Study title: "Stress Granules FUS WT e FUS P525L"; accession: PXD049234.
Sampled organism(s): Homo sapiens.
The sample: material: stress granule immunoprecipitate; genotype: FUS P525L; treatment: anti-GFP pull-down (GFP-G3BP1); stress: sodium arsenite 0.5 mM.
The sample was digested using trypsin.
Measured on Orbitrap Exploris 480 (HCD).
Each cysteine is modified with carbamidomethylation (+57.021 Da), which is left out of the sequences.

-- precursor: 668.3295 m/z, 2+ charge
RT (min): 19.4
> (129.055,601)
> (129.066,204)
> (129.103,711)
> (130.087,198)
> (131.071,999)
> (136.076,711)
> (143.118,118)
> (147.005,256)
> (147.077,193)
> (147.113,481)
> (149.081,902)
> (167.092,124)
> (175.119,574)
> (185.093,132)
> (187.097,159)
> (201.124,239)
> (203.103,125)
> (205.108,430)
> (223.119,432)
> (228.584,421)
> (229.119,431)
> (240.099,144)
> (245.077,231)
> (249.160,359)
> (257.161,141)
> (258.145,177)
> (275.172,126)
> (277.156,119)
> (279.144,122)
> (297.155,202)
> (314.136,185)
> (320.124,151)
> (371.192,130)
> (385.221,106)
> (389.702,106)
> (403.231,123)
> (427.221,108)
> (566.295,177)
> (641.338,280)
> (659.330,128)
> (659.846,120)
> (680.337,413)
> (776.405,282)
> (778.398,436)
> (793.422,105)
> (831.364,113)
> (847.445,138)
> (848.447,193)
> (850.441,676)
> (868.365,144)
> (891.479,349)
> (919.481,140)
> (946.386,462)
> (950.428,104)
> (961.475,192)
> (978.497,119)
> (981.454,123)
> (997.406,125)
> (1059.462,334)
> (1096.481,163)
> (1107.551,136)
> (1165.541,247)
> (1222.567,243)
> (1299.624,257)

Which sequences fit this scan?
LDEQGLNYQQK (high)

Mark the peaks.
y_1-H2O 129.103
y_1-NH3 130.087
Imm-Y 136.076
y_1 147.113
a_2 201.124
b_2 229.119
y_2-H2O 257.161
y_2-NH3 258.145
y_2 275.172
y_3-H2O 385.221
y_3 403.231
y_4 566.295
precursor-H2O^2 659.330
y_5 680.337
y_6 793.422
y_7 850.441
y_8-NH3 961.475
y_8 978.497
y_9 1107.551
y_10 1222.567

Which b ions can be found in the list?
b2.

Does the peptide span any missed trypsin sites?
No missed cleavages.